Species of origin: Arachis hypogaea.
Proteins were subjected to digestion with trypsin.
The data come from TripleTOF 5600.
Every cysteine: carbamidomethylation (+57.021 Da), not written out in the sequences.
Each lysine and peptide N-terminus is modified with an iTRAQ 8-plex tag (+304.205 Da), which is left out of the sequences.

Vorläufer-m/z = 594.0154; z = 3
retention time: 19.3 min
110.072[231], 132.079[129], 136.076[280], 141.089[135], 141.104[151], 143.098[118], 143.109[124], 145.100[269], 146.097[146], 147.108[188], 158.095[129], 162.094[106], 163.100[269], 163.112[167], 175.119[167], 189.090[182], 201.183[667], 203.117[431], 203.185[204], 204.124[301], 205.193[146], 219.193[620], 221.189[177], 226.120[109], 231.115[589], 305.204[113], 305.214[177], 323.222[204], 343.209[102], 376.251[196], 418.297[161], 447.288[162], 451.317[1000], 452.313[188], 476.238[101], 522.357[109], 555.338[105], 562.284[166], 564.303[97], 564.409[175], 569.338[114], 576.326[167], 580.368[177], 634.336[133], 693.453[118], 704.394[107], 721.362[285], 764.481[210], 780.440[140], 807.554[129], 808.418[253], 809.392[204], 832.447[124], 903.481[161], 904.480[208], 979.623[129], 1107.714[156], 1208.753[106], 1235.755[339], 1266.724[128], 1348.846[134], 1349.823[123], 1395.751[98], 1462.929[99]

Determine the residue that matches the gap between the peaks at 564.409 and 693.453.
The spacing comes out at 129.044. That corresponds to glutamate (E), residue mass 129.043.

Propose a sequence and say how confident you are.
AAEQQAIAELK - 99%

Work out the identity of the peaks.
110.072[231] [none], 132.079[129] [none], 136.076[280] [none], 141.089[135] [none], 141.104[151] [none], 143.098[118] [none], 143.109[124] [none], 145.100[269] [none], 146.097[146] [none], 147.108[188] [none], 158.095[129] [none], 162.094[106] [none], 163.100[269] [none], 163.112[167] [none], 175.119[167] [none], 189.090[182] [none], 201.183[667] [none], 203.117[431] [none], 203.185[204] [none], 204.124[301] [none], 205.193[146] [none], 219.193[620] [none], 221.189[177] [none], 226.120[109] [none], 231.115[589] [none], 305.204[113] [none], 305.214[177] [cleaved tag], 323.222[204] [none], 343.209[102] [none], 376.251[196] [b1+], 418.297[161] [none], 447.288[162] [b2+], 451.317[1000] [y1+], 452.313[188] [none], 476.238[101] [none], 522.357[109] [none], 555.338[105] [none], 562.284[166] [none], 564.303[97] [none], 564.409[175] [y2+], 569.338[114] [none], 576.326[167] [b3+], 580.368[177] [none], 634.336[133] [none], 693.453[118] [y3+], 704.394[107] [b4+], 721.362[285] [none], 764.481[210] [y4+], 780.440[140] [none], 807.554[129] [none], 808.418[253] [none], 809.392[204] [none], 832.447[124] [b5+], 903.481[161] [b6+], 904.480[208] [none], 979.623[129] [none], 1107.714[156] [none], 1208.753[106] [none], 1235.755[339] [none], 1266.724[128] [none], 1348.846[134] [none], 1349.823[123] [none], 1395.751[98] [none], 1462.929[99] [none]